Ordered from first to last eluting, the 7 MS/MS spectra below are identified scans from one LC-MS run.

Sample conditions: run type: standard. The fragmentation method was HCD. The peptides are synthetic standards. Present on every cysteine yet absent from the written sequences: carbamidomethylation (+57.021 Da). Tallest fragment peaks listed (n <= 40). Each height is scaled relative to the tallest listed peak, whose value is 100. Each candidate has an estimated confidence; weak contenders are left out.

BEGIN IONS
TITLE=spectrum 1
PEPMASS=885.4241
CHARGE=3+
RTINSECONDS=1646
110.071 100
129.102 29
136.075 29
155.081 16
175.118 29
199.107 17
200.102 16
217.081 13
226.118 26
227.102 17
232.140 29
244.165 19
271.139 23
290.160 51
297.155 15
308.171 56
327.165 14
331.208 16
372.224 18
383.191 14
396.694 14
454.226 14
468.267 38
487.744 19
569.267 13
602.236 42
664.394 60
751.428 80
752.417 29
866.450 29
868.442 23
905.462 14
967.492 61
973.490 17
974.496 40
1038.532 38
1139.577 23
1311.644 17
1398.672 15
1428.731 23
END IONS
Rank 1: GIHPYHSLSYTSGDTATDSPVHVGR (0.99)
Modifications: none
Measured neutral mass: 2653.250 Da
Matched peaks: 110.071 imm(H) | 136.075 imm(Y) | 175.118 y1 | 217.081 int. DT | 232.140 y2 | 290.160 b3-H2O | 308.171 b3 | 331.208 y3 | 396.694 b7++ | 468.267 y4 | 487.744 b9-H2O++ | 569.267 b10-H2O++ | 664.394 y6 | 751.428 y7 | 866.450 y8 | 905.462 b8 | 967.492 y9 | 974.496 b9-H2O | 1038.532 y10 | 1139.577 y11 | 1311.644 y13 | 1398.672 y14

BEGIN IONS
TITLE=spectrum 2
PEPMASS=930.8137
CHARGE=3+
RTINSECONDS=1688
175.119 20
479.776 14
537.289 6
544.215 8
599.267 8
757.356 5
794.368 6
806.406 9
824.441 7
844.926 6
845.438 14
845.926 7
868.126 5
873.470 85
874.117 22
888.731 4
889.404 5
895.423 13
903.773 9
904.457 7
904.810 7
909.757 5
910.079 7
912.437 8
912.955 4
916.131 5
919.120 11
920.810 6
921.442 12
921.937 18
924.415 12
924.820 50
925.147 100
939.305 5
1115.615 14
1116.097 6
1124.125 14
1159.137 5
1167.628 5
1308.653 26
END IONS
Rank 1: GDFHSPIVLGRPPNTEDRESPSVKR (0.90)
Modifications: none
Measured neutral mass: 2789.419 Da
Matched peaks: 175.119 y1 | 479.776 y8++ | 537.289 y9++ | 544.215 b5 | 806.406 y14++ | 824.441 y22+++ | 904.457 y16-NH3++ | 912.955 y16++ | 924.820 precursor-H2O+++ | 925.147 precursor-NH3+++ | 1115.615 y20-NH3++ | 1124.125 y20++ | 1167.628 y21++ | 1308.653 b24++

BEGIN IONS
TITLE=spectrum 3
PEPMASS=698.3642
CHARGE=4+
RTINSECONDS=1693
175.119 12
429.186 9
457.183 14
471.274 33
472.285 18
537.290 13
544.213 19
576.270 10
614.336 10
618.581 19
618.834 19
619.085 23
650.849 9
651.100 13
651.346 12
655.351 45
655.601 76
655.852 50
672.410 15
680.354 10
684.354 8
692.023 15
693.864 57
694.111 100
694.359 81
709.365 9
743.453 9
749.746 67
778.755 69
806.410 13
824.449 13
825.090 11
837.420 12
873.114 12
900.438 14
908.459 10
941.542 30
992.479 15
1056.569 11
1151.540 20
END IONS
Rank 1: GDFHSPIVLGRPPNTEDRESPSVKR (0.90)
Modifications: none
Measured neutral mass: 2789.428 Da
Matched peaks: 175.119 y1 | 429.186 a4 | 457.183 b4 | 472.285 y4-NH3 | 537.290 y9++ | 544.213 b5 | 618.581 y22++++ | 618.834 y22++++ isotope | 619.085 y22++++ 2nd isotope | 655.351 y23++++ | 655.601 y23++++ isotope | 655.852 y23++++ 2nd isotope | 693.864 precursor-H2O++++ | 694.111 precursor-NH3++++ | 694.359 precursor-NH3++++ isotope | 709.365 y12++ | 749.746 y20+++ | 778.755 y21+++ | 806.410 y14++ | 824.449 y22+++

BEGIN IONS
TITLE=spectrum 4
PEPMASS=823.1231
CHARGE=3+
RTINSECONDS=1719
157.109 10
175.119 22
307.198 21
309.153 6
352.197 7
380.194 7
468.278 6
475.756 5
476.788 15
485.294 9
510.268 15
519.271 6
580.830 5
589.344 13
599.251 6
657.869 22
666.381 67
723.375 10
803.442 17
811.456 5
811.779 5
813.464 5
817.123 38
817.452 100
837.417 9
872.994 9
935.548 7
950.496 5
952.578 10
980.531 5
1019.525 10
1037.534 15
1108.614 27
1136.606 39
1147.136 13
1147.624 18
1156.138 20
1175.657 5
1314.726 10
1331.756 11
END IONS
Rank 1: RPGVSPEGGLSVPGPGAPLEKPGRR (0.90)
Modifications: none
Measured neutral mass: 2466.347 Da
Matched peaks: 157.109 y1-H2O | 175.119 y1 | 307.198 y5++ | 309.153 int. PGPG | 380.194 int. PGPGA | 468.278 y8-NH3++ | 475.756 b10++ | 476.788 y8++ | 485.294 y4 | 510.268 b11-H2O++ | 519.271 b11++ | 580.830 y11-NH3++ | 589.344 y11++ | 657.869 y13-NH3++ | 666.381 y13++ | 723.375 b7 | 817.123 precursor-H2O+++ | 817.452 precursor-NH3+++ | 837.417 b9 | 872.994 y18++ | 935.548 y8-NH3 | 950.496 b10 | 952.578 y8 | 1019.525 b11-H2O | 1037.534 b11 | 1108.614 a12 | 1136.606 b12 | 1147.136 b24++ | 1147.624 y24-NH3++ | 1156.138 y24++ | 1314.726 y13-NH3 | 1331.756 y13

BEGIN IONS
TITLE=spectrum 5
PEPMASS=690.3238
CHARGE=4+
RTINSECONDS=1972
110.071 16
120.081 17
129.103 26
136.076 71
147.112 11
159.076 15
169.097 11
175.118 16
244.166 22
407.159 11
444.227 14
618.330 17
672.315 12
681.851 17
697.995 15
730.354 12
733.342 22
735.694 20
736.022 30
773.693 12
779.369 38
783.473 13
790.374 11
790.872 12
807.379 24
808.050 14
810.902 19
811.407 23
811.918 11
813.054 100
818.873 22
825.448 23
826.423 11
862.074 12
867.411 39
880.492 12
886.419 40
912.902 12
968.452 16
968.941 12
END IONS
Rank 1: TGYTMLRNGGAGNGGQTCMLRWSNR (0.90)
Modifications: only the fixed ones
Measured neutral mass: 2757.266 Da
Matched peaks: 136.076 imm(Y) | 159.076 b2 | 175.118 y1 | 697.995 y19+++ | 733.342 y12++ | 735.694 y20+++ | 736.022 y20+++ isotope | 779.369 y21+++ | 790.374 y13++ | 790.872 y13++ isotope | 813.054 y22+++ | 818.873 b17++ | 862.074 b24+++ | 867.411 y23+++ | 886.419 y24+++ | 968.452 y18++

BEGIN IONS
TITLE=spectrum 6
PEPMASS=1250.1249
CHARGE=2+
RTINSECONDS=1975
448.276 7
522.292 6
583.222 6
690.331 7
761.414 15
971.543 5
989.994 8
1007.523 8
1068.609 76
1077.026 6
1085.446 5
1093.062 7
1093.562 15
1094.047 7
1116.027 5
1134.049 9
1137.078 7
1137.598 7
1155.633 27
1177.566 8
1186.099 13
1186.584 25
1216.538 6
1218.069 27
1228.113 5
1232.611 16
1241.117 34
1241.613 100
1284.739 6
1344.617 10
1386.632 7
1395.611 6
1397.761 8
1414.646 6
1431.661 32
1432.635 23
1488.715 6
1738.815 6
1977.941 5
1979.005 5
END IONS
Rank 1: GAWGNNMNSGLNKSPPLGGAQTISK (0.90)
Modifications: none
Measured neutral mass: 2498.235 Da
Matched peaks: 448.276 y4 | 583.222 b6-NH3 | 761.414 y8 | 971.543 y10 | 1007.523 y20++ | 1068.609 y11 | 1077.026 b22++ | 1085.446 b11-NH3 | 1093.062 y22++ | 1093.562 y22++ isotope | 1155.633 y12 | 1177.566 y23-NH3++ | 1186.099 y23++ | 1216.538 b12 | 1241.117 precursor-H2O++ | 1241.613 precursor-NH3++ | 1344.617 b13 | 1397.761 y14 | 1431.661 b14 | 1738.815 b17

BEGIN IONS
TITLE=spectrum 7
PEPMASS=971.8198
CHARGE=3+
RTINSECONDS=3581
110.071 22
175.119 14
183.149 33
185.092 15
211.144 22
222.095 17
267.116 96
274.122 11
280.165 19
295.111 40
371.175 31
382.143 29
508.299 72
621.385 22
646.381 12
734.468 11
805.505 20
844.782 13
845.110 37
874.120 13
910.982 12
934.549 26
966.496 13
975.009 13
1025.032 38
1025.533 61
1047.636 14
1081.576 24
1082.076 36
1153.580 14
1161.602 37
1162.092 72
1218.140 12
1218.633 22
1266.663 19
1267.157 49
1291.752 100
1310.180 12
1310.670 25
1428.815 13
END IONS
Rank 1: MYSPLCLTQDEFHPFIEALLPHVR (0.99)
Modifications: only the fixed ones
Measured neutral mass: 2912.438 Da
Matched peaks: 110.071 imm(H) | 175.119 y1 | 183.149 int. PL-CO | 185.092 int. SP | 211.144 int. PL | 267.116 a2 | 274.122 int. LC | 295.111 b2 | 371.175 int. PLC | 382.143 b3 | 508.299 y4 | 621.385 y5 | 646.381 y11++ | 734.468 y6 | 805.505 y7 | 934.549 y8 | 1025.032 y17++ | 1025.533 y17++ isotope | 1047.636 y9 | 1081.576 y18++ | 1082.076 y18++ isotope | 1161.602 y19++ | 1218.140 y20++ | 1218.633 y20++ isotope | 1266.663 y21++ | 1267.157 y21++ isotope | 1291.752 y11 | 1310.180 y22++ | 1310.670 y22++ isotope | 1428.815 y12